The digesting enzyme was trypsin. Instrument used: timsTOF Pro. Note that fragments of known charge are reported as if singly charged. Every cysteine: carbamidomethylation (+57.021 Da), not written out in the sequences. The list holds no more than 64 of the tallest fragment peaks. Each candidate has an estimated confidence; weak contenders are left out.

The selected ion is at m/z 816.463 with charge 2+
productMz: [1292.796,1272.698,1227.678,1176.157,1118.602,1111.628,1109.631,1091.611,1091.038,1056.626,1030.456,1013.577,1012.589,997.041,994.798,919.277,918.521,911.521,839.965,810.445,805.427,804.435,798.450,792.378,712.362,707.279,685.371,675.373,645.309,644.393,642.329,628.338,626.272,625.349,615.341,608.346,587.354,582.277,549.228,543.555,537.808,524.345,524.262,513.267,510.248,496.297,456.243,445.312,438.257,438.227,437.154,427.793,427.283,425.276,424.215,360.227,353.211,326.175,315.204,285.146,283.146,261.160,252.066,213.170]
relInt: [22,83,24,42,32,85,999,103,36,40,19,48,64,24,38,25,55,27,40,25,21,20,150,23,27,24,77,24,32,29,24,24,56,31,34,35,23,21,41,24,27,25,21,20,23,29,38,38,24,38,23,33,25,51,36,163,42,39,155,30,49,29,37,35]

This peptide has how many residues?
13 residues long.

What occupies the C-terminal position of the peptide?
Arginine, symbol R.

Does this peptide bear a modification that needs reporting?
No modification to report.

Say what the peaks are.
internal LF at 261.160 | b_3 at 360.227 | internal PTLL at 425.276 | y_10-NH3 2+ at 628.338 | y_5 at 685.371 | y_6 at 798.450 | y_7 at 911.521 | y_8 at 1012.589 | y_9-H2O at 1091.611 | y_9 at 1109.631 | y_10 at 1272.698

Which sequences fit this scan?
VLFYPTLLYTVFR - confident

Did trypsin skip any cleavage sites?
No missed cleavages.